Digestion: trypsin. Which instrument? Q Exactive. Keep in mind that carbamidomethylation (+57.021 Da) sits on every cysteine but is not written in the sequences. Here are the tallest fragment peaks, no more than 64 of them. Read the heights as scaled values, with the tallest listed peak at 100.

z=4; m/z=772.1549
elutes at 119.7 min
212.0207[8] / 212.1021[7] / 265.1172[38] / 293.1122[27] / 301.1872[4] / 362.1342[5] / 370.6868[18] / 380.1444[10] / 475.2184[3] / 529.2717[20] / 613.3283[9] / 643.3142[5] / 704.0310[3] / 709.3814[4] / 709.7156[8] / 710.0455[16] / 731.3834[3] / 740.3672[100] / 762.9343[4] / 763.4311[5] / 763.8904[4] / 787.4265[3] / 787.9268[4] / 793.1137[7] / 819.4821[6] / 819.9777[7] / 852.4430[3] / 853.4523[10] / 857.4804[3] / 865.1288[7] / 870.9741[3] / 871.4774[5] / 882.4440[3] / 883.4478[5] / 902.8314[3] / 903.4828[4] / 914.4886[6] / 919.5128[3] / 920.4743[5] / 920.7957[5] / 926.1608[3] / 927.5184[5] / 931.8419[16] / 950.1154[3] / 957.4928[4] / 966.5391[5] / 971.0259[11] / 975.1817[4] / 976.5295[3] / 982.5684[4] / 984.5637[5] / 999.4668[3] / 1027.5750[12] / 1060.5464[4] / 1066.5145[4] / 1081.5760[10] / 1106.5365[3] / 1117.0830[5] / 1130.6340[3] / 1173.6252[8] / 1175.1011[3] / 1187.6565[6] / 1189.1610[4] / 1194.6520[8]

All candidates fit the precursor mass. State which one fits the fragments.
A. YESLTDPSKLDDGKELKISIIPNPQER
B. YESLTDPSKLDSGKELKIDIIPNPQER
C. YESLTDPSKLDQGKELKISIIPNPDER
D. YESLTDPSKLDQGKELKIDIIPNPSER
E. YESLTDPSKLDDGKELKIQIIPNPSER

Option B: YESLTDPSKLDSGKELKIDIIPNPQER. b and y ions matched in the spectrum: 17 for A, 20 for B, 8 for C, 8 for D and 8 for E.

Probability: 99%
Fragment annotation:
- y6, 740.37
- a2, 265.12
- b2, 293.11
- y4, 529.27
- y6^2, 370.69
- y25^3, 931.84
- b3, 380.14
- y9, 1081.58
- y7, 853.45
- b21^2, 1173.63
- y10, 1194.65
- y21^3, 793.11
- y23^3, 865.13
- int(PN), 212.10
- y5, 643.31
- b3-18, 362.13
- y8, 966.54
- b20^2, 1117.08
- b19^2, 1060.55
- y21^2, 1189.16
- b4-18, 475.22
- y24^3, 902.83
- y17^2, 976.53
- b16^2, 882.44